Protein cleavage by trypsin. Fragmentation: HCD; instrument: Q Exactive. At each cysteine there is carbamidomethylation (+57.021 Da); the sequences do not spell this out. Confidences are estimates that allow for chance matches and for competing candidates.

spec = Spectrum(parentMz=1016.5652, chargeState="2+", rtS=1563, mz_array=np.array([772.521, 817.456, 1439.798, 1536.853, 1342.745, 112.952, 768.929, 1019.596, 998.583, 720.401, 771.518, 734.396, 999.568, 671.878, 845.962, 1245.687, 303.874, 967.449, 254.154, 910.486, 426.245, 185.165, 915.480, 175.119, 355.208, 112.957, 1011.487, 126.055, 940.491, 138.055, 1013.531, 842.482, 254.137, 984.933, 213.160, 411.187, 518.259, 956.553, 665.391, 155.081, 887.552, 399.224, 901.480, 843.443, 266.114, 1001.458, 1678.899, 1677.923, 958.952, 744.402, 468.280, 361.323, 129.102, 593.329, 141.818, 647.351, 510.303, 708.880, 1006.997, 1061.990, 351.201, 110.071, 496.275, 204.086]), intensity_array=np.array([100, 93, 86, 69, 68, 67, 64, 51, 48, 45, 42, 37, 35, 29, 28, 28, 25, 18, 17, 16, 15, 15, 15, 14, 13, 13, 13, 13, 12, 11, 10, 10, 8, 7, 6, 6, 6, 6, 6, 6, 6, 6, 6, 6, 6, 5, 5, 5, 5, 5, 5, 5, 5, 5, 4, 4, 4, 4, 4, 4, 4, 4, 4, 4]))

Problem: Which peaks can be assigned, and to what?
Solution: {"H immonium": 110.071, "y1-H2O": 129.102, "internal GP": 155.081, "a2": 185.165, "b2": 213.160, "y3": 355.208, "b4": 399.224, "y4": 426.245, "a5": 468.280, "b5": 496.275, "y10^2": 510.303, "internal PPPPE": 518.259, "b6": 593.329, "y13^2": 671.878, "y14^2": 720.401, "y15^2": 768.929, "y16^2": 817.456, "y17^2": 845.962, "y18-H2O^2": 901.480, "y18^2": 910.486, "b10": 1013.531, "y10": 1019.596, "y12": 1245.687, "y13": 1342.745, "y14": 1439.798, "y15": 1536.853, "b17": 1677.923}

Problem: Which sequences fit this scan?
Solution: LVEGPPPPPEPPKTAVAHAK 99%

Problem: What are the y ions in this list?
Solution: y3, y4, y10, y12, y13, y14, y15, y16, y17 and y18.